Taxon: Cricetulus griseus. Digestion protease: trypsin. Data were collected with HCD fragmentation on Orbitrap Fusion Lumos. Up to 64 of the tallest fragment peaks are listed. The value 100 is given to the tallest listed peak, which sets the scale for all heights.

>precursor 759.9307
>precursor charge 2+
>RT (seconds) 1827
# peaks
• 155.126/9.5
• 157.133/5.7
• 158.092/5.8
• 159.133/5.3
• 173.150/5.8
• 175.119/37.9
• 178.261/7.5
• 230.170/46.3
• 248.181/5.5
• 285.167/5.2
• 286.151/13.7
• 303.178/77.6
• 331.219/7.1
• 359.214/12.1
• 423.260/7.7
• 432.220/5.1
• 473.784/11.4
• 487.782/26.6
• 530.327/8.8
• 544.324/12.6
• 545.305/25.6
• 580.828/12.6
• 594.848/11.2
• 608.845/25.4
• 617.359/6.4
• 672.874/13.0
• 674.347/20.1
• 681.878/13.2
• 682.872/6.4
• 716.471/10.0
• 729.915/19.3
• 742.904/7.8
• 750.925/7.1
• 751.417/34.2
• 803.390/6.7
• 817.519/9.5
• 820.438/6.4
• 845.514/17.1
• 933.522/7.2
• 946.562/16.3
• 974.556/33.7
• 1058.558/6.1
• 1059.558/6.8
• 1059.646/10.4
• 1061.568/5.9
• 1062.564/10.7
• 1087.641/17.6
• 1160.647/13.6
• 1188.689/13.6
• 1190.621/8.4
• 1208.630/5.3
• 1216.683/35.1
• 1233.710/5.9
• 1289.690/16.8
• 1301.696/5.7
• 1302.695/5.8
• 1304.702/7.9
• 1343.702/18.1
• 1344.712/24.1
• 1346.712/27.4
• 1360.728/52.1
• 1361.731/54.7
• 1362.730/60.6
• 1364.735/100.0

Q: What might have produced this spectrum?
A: [TMT6plex]-EK[TMT6plex]EELEQR
P(correct): 99%

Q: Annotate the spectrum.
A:
175.119	y1
303.178	y2
432.220	y3
545.305	y4
674.347	y5
803.390	y6
1160.647	y7
580.828	y7++
359.214	b1
716.471	b2
845.514	b3
974.556	b4
487.782	b4++
1087.641	b5
544.324	b5++
1216.683	b6
608.845	b6++
672.874	b7++
158.092	y1-NH3
285.167	y2-H2O
286.151	y2-NH3
331.219	a1
817.519	a3
946.562	a4
1059.646	a5
1188.689	a6
750.925	precursor-H2O++
751.417	precursor-NH3++
230.170	whole tag

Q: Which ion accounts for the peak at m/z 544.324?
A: m/z 544.324 represents b5++, namely the first 5 residues (EKEEL), charge 2+.

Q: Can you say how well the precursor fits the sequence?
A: Compared with the calculated m/z (759.9300), the error amounts to +0.9 ppm.

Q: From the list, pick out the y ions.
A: y1, y2, y3, y4, y5, y6 and y7.

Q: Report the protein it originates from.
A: Eukaryotic translation initiation factor 3 subunit A (EIF3A, A0A061IEX0), residues 615 to 622.